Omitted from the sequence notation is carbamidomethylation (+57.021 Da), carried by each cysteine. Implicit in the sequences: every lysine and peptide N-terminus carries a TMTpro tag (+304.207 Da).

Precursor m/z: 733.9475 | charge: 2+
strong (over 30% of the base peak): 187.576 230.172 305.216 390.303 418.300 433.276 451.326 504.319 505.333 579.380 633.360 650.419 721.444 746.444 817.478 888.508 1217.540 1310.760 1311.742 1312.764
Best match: QAELAAQK
Match confidence: 0.99
PTMs: only the fixed ones
Elemental formula: C52[13C]14H113N13[15N]4O19
Mass error: +3.7 ppm
Share of listed intensity explained: 54%
Backbone bonds with an ion: 7 of 7
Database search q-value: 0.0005
Residues the ladder does not order: none
Fragment assignments:
633.360: b3
305.216: intact tag
451.326: y1
650.419: y3
746.444: b4
817.478: b5
579.380: y2
888.508: b6
721.444: y4
504.319: b2
433.276: b1

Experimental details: Sample from Mus musculus. Experimental condition: material: medial prefrontal cortex. The peptides come from proteins digested with trypsin. The data come from Orbitrap Fusion Lumos.